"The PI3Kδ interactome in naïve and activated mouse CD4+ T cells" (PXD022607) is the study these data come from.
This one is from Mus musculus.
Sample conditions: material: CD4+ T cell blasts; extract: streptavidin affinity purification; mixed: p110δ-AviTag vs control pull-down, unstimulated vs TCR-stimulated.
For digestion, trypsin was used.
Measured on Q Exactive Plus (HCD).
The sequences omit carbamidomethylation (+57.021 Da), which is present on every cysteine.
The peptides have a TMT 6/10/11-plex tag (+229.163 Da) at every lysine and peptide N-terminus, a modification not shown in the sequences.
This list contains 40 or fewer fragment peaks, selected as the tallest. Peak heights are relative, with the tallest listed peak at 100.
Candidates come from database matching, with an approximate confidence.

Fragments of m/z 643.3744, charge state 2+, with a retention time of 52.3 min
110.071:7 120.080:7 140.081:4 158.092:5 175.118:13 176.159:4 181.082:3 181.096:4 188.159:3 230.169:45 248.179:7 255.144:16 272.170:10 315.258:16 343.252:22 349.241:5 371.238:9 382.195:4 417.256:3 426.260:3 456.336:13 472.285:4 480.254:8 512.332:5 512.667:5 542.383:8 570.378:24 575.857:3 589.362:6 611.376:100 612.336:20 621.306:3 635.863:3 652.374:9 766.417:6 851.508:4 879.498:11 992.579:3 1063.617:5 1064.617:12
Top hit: ILNPM[Oxidation]TVPR, probability 99%
Intensity explained: 71%
Backbone bonds with an ion: 7 of 8
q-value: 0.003
Peak identities: y_1-NH3 = 158.09; y_1 = 175.12; cleaved tag = 230.17; y_2-NH3 = 255.14; y_2 = 272.17; a_1 = 315.26; b_1 = 343.25; y_3 = 371.24; b_2 = 456.34; y_4 = 472.29; a_3 = 542.38; b_3 = 570.38; parent-CH4SO²⁺ = 611.38; y_6-CH4SO = 652.37; y_7-CH4SO = 766.42; b_6-CH4SO = 851.51; y_8-CH4SO = 879.50